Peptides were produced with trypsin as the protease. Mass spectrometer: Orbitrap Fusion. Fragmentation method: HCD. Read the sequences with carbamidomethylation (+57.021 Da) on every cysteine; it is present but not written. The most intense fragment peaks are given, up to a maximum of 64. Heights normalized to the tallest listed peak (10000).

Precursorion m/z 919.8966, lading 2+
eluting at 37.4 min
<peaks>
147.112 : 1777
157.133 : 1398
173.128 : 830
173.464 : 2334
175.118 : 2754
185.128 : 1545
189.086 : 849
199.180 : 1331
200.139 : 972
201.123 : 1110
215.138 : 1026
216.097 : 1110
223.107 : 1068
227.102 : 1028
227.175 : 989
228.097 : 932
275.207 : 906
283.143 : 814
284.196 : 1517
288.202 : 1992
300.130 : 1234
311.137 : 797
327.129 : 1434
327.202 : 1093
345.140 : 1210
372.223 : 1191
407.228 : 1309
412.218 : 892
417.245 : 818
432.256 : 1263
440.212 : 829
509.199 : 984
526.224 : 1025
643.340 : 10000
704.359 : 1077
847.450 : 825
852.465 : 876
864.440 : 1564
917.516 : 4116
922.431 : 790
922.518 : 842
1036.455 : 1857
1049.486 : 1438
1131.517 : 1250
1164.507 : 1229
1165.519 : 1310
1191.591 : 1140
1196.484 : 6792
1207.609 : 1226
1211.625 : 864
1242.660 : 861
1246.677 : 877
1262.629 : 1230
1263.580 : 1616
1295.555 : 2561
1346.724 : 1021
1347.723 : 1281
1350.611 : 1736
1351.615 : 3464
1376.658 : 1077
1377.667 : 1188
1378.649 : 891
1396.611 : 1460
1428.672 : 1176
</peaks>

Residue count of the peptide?
16 amino acid residues.

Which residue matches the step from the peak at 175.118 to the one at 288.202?
The gap equals 113.084 and corresponds to leucine or isoleucine (L/I), which has a residue mass of 113.084.

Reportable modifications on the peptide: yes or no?
No modification to report.

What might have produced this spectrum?
VGDGNTVCDYDPEEIR [99%]

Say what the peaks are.
643.340 (y5), 1196.484 (y9), 175.118 (y1), 1295.555 (y10), 288.202 (y2), 1036.455 (y8), 1396.611 (y11), 526.224 (b6-H2O), 417.245 (y3), 311.137 (b4-H2O)

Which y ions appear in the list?
y1, y2, y3, y5, y8, y9, y10 and y11.